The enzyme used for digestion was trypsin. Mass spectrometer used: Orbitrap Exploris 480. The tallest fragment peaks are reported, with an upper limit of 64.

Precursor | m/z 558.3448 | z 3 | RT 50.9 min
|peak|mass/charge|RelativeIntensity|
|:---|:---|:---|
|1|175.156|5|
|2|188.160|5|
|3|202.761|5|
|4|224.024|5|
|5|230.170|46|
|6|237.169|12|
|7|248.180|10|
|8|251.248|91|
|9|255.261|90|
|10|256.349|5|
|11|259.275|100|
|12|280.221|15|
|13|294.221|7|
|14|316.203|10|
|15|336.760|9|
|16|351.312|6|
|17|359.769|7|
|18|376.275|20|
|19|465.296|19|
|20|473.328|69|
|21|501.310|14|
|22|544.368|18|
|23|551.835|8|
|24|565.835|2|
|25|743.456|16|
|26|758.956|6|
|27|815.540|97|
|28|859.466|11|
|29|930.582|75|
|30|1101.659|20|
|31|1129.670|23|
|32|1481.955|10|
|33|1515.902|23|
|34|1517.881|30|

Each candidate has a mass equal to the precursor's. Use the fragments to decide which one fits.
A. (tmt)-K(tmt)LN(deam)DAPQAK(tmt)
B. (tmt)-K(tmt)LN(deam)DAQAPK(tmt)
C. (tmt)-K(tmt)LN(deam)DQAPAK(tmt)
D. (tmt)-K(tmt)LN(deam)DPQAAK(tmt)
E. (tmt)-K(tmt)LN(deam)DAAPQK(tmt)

Candidate B, (tmt)-K(tmt)LN(deam)DAQAPK(tmt). The counts of b and y ions that match are 6 for A, 10 for B, 7 for C, 5 for D and 6 for E.

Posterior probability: 95%
Peak assignments:
815.540	b3
930.582	b4
473.328	y2
230.170	tag ion
1129.670	b6
376.275	y1
544.368	y3
743.456	y5
501.310	b5^2+
237.169	y2^2+
294.221	b1^2+